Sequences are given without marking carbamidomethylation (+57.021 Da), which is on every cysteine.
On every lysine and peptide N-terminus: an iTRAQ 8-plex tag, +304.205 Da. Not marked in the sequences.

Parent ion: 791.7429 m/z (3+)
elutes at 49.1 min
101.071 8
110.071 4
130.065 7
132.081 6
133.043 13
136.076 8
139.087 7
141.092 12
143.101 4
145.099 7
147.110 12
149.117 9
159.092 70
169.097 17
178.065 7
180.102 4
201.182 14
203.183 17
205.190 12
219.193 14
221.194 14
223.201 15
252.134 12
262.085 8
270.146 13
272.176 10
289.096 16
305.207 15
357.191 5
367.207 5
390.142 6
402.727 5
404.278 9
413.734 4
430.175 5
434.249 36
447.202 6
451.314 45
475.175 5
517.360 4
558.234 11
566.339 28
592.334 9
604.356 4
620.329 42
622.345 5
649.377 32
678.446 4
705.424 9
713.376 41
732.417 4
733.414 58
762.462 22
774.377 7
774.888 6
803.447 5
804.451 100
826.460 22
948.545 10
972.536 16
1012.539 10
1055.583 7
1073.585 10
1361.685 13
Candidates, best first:
- EWIAPATCQWIM[+15.9949]DK	almost certain, 99%
Molecular formula: C93[13C]14H165N25[15N]2O29S2
Error: -2.1 ppm
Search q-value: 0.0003
Order not fixed by the main ion series: P5-A6, C8-Q9
Annotation: b(4) (804.451); W immonium (159.092); b(3) (733.414); y(1) (451.314); b(2) (620.329); y(3) (713.376); b(1) (434.249); y(3)-64 (649.377); y(2) (566.339); y(4) (826.460); y(4)-64 (762.462); int(AP) (169.097); b(6) (972.536); int(CQ) (289.096); C(cam) immonium (133.043); b(9) (1361.685); int(PATCQ) (558.234); b(7) (1073.585); y(5)-64 (948.545); y(5) (1012.539); a(2) (592.334); a(3) (705.424); int(TC) (262.085); Q immonium (101.071); b(7)-18 (1055.583); int(WIM[+15.9949]) (447.202); int(TCQ) (390.142); int(CQW) (475.175); int(PATC) (430.175); y(3)^2 (357.191); y(4)^2 (413.734)

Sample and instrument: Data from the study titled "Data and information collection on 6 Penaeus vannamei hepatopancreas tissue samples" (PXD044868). The specimen is from Penaeus vannamei. Conditions of this sample: material: hepatopancreas; treatment: white spot syndrome virus infection; time: 12 h post infection. Cleaved with trypsin. Source instrument: Q Exactive HF.